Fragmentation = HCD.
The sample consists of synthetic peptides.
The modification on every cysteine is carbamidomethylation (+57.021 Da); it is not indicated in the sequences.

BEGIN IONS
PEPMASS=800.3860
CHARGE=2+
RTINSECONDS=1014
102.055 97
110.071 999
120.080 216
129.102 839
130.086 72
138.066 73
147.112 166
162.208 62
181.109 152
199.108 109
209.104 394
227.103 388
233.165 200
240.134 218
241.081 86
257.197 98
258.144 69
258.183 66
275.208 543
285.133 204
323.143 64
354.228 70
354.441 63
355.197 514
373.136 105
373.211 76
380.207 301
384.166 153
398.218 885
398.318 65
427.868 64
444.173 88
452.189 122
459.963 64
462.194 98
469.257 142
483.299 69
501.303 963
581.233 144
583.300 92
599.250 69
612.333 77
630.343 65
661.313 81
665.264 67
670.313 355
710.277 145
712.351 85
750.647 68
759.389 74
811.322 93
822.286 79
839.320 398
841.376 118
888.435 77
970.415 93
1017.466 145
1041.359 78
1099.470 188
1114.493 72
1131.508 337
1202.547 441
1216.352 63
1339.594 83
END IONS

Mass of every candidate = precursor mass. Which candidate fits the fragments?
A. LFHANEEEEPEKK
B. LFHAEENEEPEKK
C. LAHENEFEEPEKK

Best fit: A
Matched b and y ions by option: 18 for A, 14 for B and 8 for C.

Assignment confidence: very strong
Assigned peaks: 102.055 immonium E; 110.071 immonium H; 120.080 immonium F; 129.102 y1-H2O; 130.086 y1-NH3; 147.112 y1; 181.109 HA-CO internal; 199.108 EP-CO internal; 209.104 HA internal; 227.103 EP internal; 233.165 a2; 240.134 EK-H2O internal; 257.197 y2-H2O; 258.144 EK internal; 258.183 y2-NH3; 275.208 y2; 285.133 FH internal; 323.143 HAN internal; 355.197 PEK internal; 373.136 NEE internal; 380.207 b3-H2O; 398.218 b3; 444.173 ANEE internal; 452.189 HANE internal; 469.257 b4; 483.299 y4-H2O; 501.303 y4; 583.300 b5; 612.333 y5-H2O; 630.343 y5; 661.313 y11-H2O²⁺; 670.313 y11²⁺; 712.351 b6; 759.389 y6; 841.376 b7; 888.435 y7; 970.415 b8; 1017.466 y8; 1099.470 b9; 1114.493 y9-NH3; 1131.508 y9; 1202.547 y10; 1339.594 y11